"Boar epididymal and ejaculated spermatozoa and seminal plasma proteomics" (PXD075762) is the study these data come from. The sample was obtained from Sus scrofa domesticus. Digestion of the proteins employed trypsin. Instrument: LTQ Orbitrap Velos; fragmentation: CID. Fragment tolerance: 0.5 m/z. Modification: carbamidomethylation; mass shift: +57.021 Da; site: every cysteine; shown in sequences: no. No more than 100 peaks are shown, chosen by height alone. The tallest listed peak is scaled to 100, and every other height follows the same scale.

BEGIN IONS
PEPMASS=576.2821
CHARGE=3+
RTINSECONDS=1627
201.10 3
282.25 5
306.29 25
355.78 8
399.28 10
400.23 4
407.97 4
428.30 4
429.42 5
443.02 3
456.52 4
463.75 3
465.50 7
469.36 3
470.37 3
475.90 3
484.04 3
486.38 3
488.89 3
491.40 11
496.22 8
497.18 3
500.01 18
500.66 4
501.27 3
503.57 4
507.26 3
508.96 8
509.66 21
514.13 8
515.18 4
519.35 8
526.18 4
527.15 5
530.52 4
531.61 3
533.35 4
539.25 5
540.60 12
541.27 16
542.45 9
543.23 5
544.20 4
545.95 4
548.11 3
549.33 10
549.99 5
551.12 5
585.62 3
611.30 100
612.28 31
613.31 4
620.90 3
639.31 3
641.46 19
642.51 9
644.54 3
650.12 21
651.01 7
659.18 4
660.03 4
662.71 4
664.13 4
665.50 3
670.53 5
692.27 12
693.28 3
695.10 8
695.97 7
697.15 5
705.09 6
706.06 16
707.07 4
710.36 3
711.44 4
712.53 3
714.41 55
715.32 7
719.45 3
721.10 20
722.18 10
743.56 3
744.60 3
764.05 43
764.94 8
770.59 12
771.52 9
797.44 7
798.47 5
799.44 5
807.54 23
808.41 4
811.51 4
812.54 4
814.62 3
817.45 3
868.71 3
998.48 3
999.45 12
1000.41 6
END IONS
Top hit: LSVQQ[Deamidated]SSQASVPDSHR (55%); or LSVQ[Deamidated]QSSQASVPDSHR (35%); or LSVQQSSQ[Deamidated]ASVPDSHR (5%)
Positional isomers that this scan does not fully resolve.
Precursor neutral mass: 1725.824 Da
Annotated peaks, taking the likeliest candidate:
| m/z | ion |
|---|---|
| 201.10 | b2 |
| 306.29 | y5^2 |
| 399.28 | y3 |
| 428.30 | b4 |
| 496.22 | y4-18 |
| 509.66 | b10^2 or y14^3 |
| 514.13 | y4 |
| 611.30 | y5 |
| 612.28 | y5 isotope |
| 641.46 | y12-18^2 |
| 650.12 | y12^2 |
| 692.27 | y6-18 |
| 710.36 | y6 |
| 714.41 | y13^2 |
| 764.05 | y14^2 |
| 797.44 | y7 |
| 807.54 | y15^2 |
| 999.45 | b10-18 |
| 1000.41 | b10-18 isotope |